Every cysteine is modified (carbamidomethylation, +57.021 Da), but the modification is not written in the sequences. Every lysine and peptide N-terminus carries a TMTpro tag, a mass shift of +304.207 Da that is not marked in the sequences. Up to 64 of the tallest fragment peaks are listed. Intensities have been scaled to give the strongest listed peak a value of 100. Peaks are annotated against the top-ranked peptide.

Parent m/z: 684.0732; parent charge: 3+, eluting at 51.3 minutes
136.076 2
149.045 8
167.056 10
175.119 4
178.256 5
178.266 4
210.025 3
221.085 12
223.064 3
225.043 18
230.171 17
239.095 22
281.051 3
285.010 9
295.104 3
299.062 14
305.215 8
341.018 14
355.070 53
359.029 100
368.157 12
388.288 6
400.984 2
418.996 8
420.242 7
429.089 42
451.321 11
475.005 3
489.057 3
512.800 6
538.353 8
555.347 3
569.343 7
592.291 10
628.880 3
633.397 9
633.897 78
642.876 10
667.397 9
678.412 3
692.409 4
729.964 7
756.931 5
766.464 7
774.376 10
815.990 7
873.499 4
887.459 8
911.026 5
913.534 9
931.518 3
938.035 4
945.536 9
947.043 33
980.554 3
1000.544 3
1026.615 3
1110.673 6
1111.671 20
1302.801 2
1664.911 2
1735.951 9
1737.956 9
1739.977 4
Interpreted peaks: 305.215 (whole tag); 420.242 (b1); 451.321 (y1); 512.800 (b4++); 538.353 (y2); 569.343 (b5++); 592.291 (b3); 642.876 (b6++); 667.397 (y3); 692.409 (b7++); 729.964 (y7++); 756.931 (b8++); 766.464 (y4); 815.990 (y9++); 913.534 (y5); 1026.615 (y6)
Suggested sequence: DGDKIFVESK (prob. 99%)
Monoisotopic mass: 2049.1928 Da
Backbone bonds with an ion: 8 of 9
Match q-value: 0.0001
Order taken from the database: G2-D3

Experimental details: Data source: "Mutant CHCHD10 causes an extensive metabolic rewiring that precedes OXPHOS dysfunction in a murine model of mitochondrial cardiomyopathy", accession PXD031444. Source organism: Mus musculus. Sample details: material: heart. The proteins had been digested by trypsin. The instrument in this experiment was Orbitrap Fusion Lumos; ions were fragmented by HCD.